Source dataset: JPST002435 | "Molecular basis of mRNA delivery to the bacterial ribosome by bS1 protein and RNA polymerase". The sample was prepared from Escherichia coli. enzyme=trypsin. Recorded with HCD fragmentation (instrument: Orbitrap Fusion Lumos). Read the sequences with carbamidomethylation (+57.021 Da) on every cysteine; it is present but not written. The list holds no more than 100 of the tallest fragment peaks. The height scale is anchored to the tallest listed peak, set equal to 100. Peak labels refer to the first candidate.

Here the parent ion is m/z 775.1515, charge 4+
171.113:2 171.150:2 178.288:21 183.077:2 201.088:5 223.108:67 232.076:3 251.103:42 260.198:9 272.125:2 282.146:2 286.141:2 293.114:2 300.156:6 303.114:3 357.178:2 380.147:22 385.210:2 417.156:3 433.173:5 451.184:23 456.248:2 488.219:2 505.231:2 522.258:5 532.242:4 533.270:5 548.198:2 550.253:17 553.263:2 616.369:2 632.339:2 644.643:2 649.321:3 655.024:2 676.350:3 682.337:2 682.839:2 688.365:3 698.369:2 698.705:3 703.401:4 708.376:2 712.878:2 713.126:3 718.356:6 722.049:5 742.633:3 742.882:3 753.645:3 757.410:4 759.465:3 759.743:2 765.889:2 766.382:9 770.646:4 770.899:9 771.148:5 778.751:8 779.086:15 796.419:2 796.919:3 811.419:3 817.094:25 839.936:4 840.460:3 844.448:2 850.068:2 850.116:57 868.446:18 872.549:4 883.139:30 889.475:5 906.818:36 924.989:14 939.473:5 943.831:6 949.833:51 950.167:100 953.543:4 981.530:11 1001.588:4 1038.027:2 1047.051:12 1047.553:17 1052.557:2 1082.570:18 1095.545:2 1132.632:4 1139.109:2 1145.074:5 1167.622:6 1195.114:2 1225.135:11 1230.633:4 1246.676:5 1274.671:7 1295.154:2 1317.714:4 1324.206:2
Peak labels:
260.198	y2
616.369	y5
703.401	y6
840.460	y7
953.543	y8
796.419	y13 2+
839.936	y14 2+
868.446	y15 2+
924.989	y16 2+
981.530	y17 2+
1047.051	y18 2+
698.369	y18 3+
1082.570	y19 2+
722.049	y19 3+
1139.109	y20 2+
759.743	y20 3+
1167.622	y21 2+
778.751	y21 3+
1225.135	y22 2+
817.094	y22 3+
1274.671	y23 2+
850.116	y23 3+
1324.206	y24 2+
883.139	y24 3+
906.818	y25 3+
949.833	y26 3+
251.103	b2
380.147	b3
451.184	b4
550.253	b5
649.321	b6
433.173	b4-H2O
532.242	b5-H2O
223.108	a2
522.258	a5
770.646	parent-H2O 4+
770.899	parent-NH3 4+
171.113	int. AV
183.077	int. EA-H2O
201.088	int. EA
272.125	int. VDG
282.146	int. EAV-H2O
286.141	int. DGL
293.114	int. YE
300.156	int. EAV
357.178	int. LQD
385.210	int. AVVD
698.705	y18 3+ iso1
771.148	parent-NH3 4+ iso1
779.086	y21 3+ iso1
796.919	y13 2+ iso1
950.167	y26 3+ iso1
1047.553	y18 2+ iso1
Top candidate: SYEAVVDGLAMLIGSHCEIVLHSLQDLK
Conf.: firm
Modifications: only the fixed ones
Calculated monoisotopic mass: 3096.5624 Da
Matched intensity: 81%
Backbone bonds with an ion: 19 of 27
Source protein: Uncharacterized protein YheO (yheO, P64624)
Residues: 31-58
Order taken from the database: S1-Y2, H16-V20, L24-D26, L27-K28